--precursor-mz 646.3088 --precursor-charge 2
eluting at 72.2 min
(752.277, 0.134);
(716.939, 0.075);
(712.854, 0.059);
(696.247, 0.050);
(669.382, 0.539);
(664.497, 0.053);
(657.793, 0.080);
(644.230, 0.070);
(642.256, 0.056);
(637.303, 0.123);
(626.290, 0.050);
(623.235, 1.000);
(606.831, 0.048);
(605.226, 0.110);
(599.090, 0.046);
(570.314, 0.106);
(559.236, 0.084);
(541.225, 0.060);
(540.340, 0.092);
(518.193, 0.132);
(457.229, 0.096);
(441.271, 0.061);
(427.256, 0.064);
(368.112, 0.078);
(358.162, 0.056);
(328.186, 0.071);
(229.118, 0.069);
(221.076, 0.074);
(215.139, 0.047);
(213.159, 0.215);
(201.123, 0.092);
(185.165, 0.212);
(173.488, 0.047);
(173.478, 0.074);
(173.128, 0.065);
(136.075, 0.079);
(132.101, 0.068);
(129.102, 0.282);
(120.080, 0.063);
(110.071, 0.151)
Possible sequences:
#1 VLVDLEPGTM(ox)DS | 0.99
Chemical formula: C54H90N12O22S | Monoisotopic mass: 1290.6013 Da | Cleavages seen: 6 of 11 | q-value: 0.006 | Stretches of unproven order: V1-L2, V3-D4, P7-T9, D11-S12
Assigned peaks: {"a2": 185.165, "int(DL-CO)": 201.123, "b2": 213.159, "y2": 221.076, "int(DL)": 229.118, "int(LVD)": 328.186, "int(DLE)": 358.162, "y3": 368.112, "b4": 427.256, "int(LVDL)": 441.271, "int(VDLE)": 457.229, "int(PGTM(ox)D)": 518.193, "b5": 540.340, "y6-CH4SO": 559.236, "y6-H2O": 605.226, "y6": 623.235, "p-H2O++": 637.303, "b6": 669.382, "y7": 752.277}

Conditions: The material is from Homo sapiens. Peptides analyzed as is, no protease digest. Fragmentation by HCD; spectra measured on Orbitrap Fusion.